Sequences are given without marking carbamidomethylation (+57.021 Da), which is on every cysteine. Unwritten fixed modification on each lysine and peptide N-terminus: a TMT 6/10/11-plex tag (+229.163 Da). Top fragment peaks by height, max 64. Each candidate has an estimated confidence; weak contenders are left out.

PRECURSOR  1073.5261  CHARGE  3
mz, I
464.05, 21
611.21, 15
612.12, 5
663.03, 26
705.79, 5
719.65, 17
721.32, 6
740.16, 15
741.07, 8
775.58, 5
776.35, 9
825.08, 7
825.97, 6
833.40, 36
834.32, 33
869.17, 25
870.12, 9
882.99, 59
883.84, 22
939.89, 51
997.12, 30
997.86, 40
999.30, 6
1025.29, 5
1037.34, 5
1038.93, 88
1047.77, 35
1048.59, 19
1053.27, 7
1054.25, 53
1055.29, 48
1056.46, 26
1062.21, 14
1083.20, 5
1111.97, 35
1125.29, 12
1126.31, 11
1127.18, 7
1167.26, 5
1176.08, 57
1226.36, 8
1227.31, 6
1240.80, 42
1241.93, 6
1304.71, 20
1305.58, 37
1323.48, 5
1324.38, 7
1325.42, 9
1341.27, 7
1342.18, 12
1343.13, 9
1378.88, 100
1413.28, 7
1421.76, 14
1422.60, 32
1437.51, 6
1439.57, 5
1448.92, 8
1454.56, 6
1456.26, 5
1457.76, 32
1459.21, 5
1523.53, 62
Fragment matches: y(4) 464.05, y(5) +F 611.21, y(6) +E 740.16, y(7) +E 869.17, y(9) +GQ 1054.25, y(10) +A 1125.29, y(11) +T 1226.36, y(12) +D 1341.27, y(13) +L 1454.56, b(5) 825.08, b(9)++ 663.03, b(11)++ +IL 776.35, b(12)++ +D 833.40, b(13)++ +V 882.99, b(14)++ +L 939.89, b(16)++ +DT 1047.77, b(17)++ +A 1083.20, b(18)++ +G 1111.97, b(19)++ +Q 1176.08, b(21)++ +EE 1304.71, b(23)++ +FS 1421.76, y(9)-NH3 1037.34, y(12)-H2O 1323.48, b(10)++ or y(13)-NH3++ 719.65, b(15)++ or y(8) 997.12, y(5) isotope 612.12, y(6) isotope 741.07, y(7) isotope 870.12, y(11) isotope 1227.31
Top candidate: HTEIDNQWAILDVLDTAGQEEFSAMR
Chance of being right: 0.99
Molecular formula: C137[13C]4H217N36[15N]O47S; Calculated monoisotopic mass: 3217.5553 Da; Precursor mass error: +0.4 ppm; Share of listed intensity explained: 45%; Backbone bonds with an ion: 15 of 25; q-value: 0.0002

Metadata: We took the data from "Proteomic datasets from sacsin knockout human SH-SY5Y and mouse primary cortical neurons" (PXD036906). This one is from Mus musculus. The proteins had been digested by trypsin. Fragmentation was done with CID. MS2 resolution: low (0.5 m/z tolerance).